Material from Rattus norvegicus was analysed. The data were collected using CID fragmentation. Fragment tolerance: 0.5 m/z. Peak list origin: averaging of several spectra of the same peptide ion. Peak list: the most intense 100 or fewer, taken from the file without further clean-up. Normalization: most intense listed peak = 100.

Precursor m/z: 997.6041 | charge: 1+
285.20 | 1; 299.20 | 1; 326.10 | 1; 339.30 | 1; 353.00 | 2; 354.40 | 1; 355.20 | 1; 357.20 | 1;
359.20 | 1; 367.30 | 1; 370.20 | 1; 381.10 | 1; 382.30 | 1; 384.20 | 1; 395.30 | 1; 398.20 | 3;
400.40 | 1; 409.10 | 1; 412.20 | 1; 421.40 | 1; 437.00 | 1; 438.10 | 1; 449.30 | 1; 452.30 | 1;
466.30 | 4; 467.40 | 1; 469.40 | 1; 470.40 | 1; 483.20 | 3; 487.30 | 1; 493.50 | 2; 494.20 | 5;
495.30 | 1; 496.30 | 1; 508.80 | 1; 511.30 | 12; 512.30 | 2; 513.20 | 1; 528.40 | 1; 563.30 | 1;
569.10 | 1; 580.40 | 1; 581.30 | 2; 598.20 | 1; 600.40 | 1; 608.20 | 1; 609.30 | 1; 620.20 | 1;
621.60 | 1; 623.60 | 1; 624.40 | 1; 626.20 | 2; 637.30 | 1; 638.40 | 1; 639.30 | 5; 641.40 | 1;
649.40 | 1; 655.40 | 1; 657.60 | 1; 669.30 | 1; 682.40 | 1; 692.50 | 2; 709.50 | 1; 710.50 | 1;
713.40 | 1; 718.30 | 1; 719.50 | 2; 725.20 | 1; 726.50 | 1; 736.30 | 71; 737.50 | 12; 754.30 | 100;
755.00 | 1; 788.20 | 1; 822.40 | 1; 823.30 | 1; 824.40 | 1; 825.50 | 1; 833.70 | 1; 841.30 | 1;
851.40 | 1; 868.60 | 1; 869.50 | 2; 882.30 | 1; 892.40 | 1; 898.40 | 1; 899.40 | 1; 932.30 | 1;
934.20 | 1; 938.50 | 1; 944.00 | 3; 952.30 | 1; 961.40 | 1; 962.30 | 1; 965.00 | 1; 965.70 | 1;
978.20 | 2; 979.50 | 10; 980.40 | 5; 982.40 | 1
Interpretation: VGQLLKDPK [0.99]
Bond coverage: 3 of 8; From protein: ATP synthase peripheral stalk subunit OSCP, mitochondrial (Atp5po, Q06647); Position in protein: 65-73; Species: Rattus norvegicus
What each peak is:
754.30,b7
736.30,b7-H2O
511.30,b5
979.50,prec-H2O
398.20,b4
512.30,b5 isotope